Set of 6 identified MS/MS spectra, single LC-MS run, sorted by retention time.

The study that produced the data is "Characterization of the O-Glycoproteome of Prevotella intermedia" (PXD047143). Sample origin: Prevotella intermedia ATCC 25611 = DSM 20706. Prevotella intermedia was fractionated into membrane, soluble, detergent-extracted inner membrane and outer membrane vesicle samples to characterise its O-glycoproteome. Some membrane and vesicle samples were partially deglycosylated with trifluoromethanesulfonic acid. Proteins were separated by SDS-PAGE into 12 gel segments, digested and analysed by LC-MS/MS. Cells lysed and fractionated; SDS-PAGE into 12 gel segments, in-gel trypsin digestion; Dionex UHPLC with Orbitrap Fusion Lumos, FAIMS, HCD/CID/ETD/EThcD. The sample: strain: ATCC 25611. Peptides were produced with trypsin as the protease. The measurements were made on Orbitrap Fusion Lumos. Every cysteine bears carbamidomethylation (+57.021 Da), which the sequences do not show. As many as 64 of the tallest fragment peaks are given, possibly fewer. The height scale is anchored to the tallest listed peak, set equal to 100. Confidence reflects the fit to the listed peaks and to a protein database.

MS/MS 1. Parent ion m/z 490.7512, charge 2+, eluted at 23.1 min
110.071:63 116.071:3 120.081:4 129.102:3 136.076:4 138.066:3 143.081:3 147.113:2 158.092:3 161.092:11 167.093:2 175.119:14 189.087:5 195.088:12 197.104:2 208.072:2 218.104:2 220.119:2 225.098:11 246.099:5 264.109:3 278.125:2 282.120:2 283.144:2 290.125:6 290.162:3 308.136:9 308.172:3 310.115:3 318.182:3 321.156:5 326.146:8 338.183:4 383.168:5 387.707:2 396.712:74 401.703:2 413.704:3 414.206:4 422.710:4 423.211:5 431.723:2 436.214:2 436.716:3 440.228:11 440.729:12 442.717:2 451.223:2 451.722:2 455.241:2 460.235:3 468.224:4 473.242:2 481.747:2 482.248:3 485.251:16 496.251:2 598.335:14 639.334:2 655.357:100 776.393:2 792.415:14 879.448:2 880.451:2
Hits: {"TSHGIFYR": "99%"}
Matched intensity: 83%
Bonds covered: 7 of 7
Measured neutral mass: 979.488 Da
Residues whose order the peaks leave open: none
Marked peaks: 655.36 y5; 396.71 y6++; 110.07 imm H; 485.25 y3; 792.42 y6; 598.34 y4; 175.12 y1; 195.09 internal HG; 440.73 y7++ M+1; 225.10 internal SH; 161.09 a2; 440.23 y7++; 308.14 b3-H2O; 326.15 b3; 383.17 b4; 321.16 y2-NH3; 189.09 b2; 468.22 y3-NH3; 136.08 imm Y; 120.08 imm F; 338.18 y2; 158.09 y1-NH3; 264.11 internal SHG-H2O; 308.17 internal HGI; 318.18 internal GIF; 282.12 internal SHG; 167.09 internal HG-CO; 197.10 internal SH-CO; 455.24 internal HGIF; 880.45 y7 M+1; 496.25 b5; 879.45 y7; 481.75 prec-H2O++

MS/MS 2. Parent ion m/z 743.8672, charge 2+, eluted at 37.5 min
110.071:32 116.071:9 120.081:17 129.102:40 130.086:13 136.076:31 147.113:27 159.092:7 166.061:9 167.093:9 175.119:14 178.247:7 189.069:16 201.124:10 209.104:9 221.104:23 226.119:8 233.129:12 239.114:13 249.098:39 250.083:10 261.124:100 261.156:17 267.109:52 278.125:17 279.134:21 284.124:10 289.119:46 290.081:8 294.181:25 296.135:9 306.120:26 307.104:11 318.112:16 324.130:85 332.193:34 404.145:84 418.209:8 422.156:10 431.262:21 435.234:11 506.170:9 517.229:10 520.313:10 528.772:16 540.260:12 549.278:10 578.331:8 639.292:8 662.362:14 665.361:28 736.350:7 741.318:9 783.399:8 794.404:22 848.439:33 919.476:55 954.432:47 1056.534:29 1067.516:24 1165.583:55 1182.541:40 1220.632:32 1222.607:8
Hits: {"GMELHAWINPYR": "99%"}
Matched intensity: 21%
Bonds covered: 9 of 11
Measured neutral mass: 1485.720 Da
Residues whose order the peaks leave open: G1-M2, P10-Y11
Marked peaks: 919.48 y7; 848.44 y6; 110.07 imm H; 136.08 imm Y; 1056.53 y8; 318.11 b3; 528.77 y8++; 189.07 b2; 662.36 y5; 175.12 y1; 435.23 y3; 549.28 y4; 639.29 b6; 418.21 y3-NH3; 159.09 imm W

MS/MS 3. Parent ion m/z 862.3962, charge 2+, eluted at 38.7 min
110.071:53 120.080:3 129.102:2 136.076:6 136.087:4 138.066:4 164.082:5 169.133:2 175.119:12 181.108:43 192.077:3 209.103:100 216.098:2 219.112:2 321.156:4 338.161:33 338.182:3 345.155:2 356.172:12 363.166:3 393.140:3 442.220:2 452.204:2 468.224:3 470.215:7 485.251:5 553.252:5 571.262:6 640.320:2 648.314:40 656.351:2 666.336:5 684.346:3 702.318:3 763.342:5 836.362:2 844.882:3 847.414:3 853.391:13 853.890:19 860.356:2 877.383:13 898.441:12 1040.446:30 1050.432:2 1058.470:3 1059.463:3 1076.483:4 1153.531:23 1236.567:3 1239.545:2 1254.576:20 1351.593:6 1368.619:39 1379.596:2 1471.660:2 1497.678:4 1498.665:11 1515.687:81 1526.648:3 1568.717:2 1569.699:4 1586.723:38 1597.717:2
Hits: {"HAFNTLYNDYFYR": "99%"}
Matched intensity: 93%
Bonds covered: 12 of 12
Measured neutral mass: 1722.778 Da
Residues whose order the peaks leave open: none
Marked peaks: 209.10 b2; 1515.69 y11; 110.07 imm H; 181.11 a2; 648.31 y4; 1368.62 y10; 1586.72 y12; 338.16 b3-H2O; 1040.45 y7; 1153.53 y8; 1254.58 y9; 853.89 prec-NH3++; 877.38 y6; 853.39 prec-H2O++; 175.12 y1; 356.17 b3; 1498.67 y11-NH3; 470.22 b4; 1351.59 y10-NH3; 571.26 b5; 136.08 imm Y; 485.25 y3; 553.25 b5-H2O; 666.34 b6-H2O; 763.34 y5; 1497.68 y11-H2O; 321.16 y2-NH3; 1076.48 b9; 1569.70 y12-NH3; 684.35 b6; 120.08 imm F; 1236.57 y9-H2O; 393.14 internal YND; 338.18 y2; 847.41 b7; 363.17 internal FNT; 468.22 y3-NH3; 1058.47 b9-H2O; 656.35 a6; 452.20 b4-H2O; 345.16 internal FNT-H2O; 1568.72 y12-H2O; 219.11 internal AF; 442.22 a4; 860.36 y6-NH3; 216.10 internal NT; 1239.55 b10

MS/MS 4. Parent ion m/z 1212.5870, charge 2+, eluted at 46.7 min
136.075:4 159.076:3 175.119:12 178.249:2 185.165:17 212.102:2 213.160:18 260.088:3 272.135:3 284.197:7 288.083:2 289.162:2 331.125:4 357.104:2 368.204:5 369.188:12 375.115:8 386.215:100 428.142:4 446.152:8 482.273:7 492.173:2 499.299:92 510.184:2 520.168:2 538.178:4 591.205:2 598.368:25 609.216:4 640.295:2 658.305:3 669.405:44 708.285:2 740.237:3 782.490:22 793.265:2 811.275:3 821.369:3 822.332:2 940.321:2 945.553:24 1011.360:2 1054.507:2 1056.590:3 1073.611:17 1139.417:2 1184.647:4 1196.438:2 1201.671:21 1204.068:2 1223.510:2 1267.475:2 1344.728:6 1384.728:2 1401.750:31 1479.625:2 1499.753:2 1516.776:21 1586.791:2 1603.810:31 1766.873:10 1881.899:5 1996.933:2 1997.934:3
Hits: {"IIASGDDYSDGEQQYLAVLPNR": "90%"}
Matched intensity: 73%
Bonds covered: 10 of 21
Measured neutral mass: 2423.159 Da
Residues whose order the peaks leave open: I1-E12
Marked peaks: 386.22 y3; 499.30 y4; 669.41 y6; 598.37 y5; 945.55 y8; 782.49 y7; 1201.67 y10; 213.16 internal VL; 1073.61 y9; 185.17 internal VL-CO; 369.19 y3-NH3; 175.12 y1; 375.12 internal SGDD; 284.20 internal LAV; 482.27 y4-NH3; 368.20 y3-H2O; 136.08 imm Y; 1184.65 y10-NH3; 331.13 internal ASGD; 260.09 internal SGD; 272.14 y2-NH3; 1056.59 y9-NH3; 159.08 internal AS; 288.08 internal GDD; 1204.07 prec-NH3++; 289.16 y2; 1479.63 b14; 1223.51 b12; 212.10 internal PN

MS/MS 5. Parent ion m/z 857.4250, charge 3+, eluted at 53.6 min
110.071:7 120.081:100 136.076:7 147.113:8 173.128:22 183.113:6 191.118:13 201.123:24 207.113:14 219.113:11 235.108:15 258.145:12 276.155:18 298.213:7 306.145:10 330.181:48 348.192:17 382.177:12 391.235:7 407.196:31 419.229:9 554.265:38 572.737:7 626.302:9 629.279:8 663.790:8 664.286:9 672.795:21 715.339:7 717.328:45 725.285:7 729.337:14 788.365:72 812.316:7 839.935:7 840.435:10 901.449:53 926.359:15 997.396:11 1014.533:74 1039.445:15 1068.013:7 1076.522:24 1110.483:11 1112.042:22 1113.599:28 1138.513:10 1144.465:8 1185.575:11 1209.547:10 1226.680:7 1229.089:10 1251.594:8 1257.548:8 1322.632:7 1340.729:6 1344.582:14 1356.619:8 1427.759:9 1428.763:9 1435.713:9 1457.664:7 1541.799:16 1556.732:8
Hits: {"LSFAGADETHNSNLVLIAYFMEK": "99%"}
Matched intensity: 85%
Bonds covered: 18 of 22
Measured neutral mass: 2569.253 Da
Residues whose order the peaks leave open: G5-T9
Marked peaks: 120.08 imm F; 1014.53 y8; 788.37 y6; 901.45 y7; 330.18 b3-H2O; 717.33 y5; 554.27 y4; 407.20 y3; 1113.60 y9; 1076.52 y19++; 201.12 b2; 173.13 a2; 1112.04 y20++; 672.80 b13++; 276.16 y2; 348.19 b3; 1541.80 y13; 235.11 internal SF; 207.11 internal SF-CO; 1344.58 b13; 729.34 b14++; 191.12 internal FA-CO; 382.18 internal AYF; 258.15 y2-H2O; 219.11 internal FA; 1185.58 y21++; 1229.09 y22++; 306.15 internal SFA; 840.44 y14++ M+1; 1428.76 y12 M+1; 419.23 b4; 664.29 b13-NH3++; 1427.76 y12; 147.11 y1; 663.79 b13-H2O++; 1556.73 b15; 1068.01 y19-NH3++; 1226.68 y10; 839.94 y14++; 391.24 a4; 298.21 internal LIA; 1457.66 b14; 136.08 imm Y; 110.07 imm H; 1340.73 y11; 183.11 b2-H2O

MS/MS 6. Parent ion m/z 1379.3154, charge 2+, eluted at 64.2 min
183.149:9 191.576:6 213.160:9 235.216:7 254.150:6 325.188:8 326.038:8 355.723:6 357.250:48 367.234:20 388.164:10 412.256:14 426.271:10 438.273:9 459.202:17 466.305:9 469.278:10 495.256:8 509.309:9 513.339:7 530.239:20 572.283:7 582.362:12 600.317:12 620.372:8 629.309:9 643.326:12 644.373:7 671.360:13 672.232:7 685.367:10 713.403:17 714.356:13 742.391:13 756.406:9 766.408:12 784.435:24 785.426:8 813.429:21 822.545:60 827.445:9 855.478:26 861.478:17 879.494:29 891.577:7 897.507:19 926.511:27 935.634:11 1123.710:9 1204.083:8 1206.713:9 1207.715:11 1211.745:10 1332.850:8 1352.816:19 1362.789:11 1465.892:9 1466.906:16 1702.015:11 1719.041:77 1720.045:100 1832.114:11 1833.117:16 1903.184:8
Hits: {"VIIAGAGMAAALPGVIAASTSLPVIGVPIK": "90%"}
Matched intensity: 56%
Bonds covered: 14 of 29
Measured neutral mass: 2756.616 Da
Residues whose order the peaks leave open: V1-I2, I3-G7, P13-V15, A17-S19, T20-S21, P23-I25, G26-V27, P28-K30
Marked peaks: 1720.05 y18 M+1; 1719.04 y18; 822.55 y8; 357.25 y3; 926.51 b11; 855.48 b10; 784.44 b9; 367.23 internal LPGV; 1352.82 y14; 713.40 b8; 1466.91 y15 M+1; 1833.12 y19 M+1; 582.36 b7; 935.63 y9; 1832.11 y19; 1702.02 y18-NH3; 1465.89 y15; 438.27 internal PGVIA; 1123.71 y11; 509.31 internal PGVIAA; 466.31 internal PVIGV; 213.16 b2; 513.34 y5; 254.15 internal PGV